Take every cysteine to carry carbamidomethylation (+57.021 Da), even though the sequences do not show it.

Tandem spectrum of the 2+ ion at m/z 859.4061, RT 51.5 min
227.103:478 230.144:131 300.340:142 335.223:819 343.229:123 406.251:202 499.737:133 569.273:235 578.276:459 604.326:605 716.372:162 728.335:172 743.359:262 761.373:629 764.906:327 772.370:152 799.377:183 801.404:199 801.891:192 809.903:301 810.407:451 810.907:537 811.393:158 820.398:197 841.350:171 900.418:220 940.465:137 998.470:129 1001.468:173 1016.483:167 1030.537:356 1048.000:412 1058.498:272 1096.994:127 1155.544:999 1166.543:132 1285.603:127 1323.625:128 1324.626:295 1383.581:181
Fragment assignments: y3+ at 335.22, y6+ at 604.33, y8+ at 820.40, y10+ at 1030.54, y14++ at 801.89, b12+ at 1383.58, b2-H2O+ at 230.14, b3-H2O+ at 343.23, b12-H3PO4+ at 1285.60, precursor-H3PO4++ at 810.41, precursor-H3PO4++ M+1 at 810.91
ID: DK(+4.03)LCS(+79.97)PLSEPGDPSK(+4.03)
P(correct): 75%
Other possibilities: another sequence or form, probability 25%

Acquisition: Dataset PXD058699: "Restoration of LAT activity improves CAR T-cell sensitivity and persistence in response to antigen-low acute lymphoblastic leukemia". The sample was taken from Homo sapiens. The sample: strain: Jurkat (CD22BBz CAR clone) co-incubated with NALM6; material: cells; time: 15 min co-incubation; extract: phosphopeptides (TiO2 and Fe-NTA enrichment); fraction: high pH fraction 11. Protease for the digest: trypsin. The measurements used Q Exactive HF-X as the mass spectrometer and HCD for fragmentation.